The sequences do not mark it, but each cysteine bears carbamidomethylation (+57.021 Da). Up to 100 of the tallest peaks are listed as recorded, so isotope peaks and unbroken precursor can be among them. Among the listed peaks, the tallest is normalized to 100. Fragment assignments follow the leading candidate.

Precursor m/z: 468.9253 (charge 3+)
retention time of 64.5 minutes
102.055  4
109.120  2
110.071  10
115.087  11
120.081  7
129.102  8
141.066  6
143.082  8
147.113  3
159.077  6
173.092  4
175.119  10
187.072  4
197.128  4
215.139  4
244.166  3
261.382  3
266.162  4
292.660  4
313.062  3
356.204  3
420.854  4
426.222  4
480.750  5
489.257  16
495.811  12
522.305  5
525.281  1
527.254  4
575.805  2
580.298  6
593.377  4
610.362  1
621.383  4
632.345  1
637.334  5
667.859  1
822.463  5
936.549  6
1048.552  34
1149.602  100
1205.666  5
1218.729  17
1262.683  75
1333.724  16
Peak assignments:
175.119  y1
522.305  y4
637.334  y5
489.257  y8++
1048.552  y9
1149.602  y10
1262.683  y11
1333.724  y12
143.082  b2
480.750  y8-NH3++
115.087  a2
173.092  int TA
197.128  int LT-H2O
215.139  int LT
120.081  imm(F)
Call: AALTAPSRDTFVR
How sure: confident, 99%
Modifications: none
Chemical formula: C61H101N19O19
Calculated monoisotopic mass: 1403.7521 Da
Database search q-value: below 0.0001
Order not shown by the fragments: P6-R8, T10-V12

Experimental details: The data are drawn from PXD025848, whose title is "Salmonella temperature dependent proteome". Species sampled: Salmonella enterica subsp. enterica serovar Typhimurium str. 14028S. The study examines how Salmonella Typhimurium adapts its proteome to growth outside the host, combining nutrient-rich (LB) or minimal (PCN) medium with growth temperatures from 8 °C to 37 °C. Whole-cell lysates of wild-type cultures at late-log phase were analysed by label-free quantification, with three biological replicates per condition. Each lower temperature was compared with 37 °C in the same medium. Late-log cells lysed in 9.3 M urea; DTT reduction, iodoacetamide alkylation, LysC/trypsin digestion; nano-LC on PepMap C18 (50 cm, 180 min gradient) with Q Exactive Plus, data-dependent MS/MS, label-free quantification. Experimental condition: strain: 14028s (NCTC 12023); genotype: wild type; material: whole cell lysate; treatment: growth temperature 20 °C; medium: LB medium. The digestion used trypsin.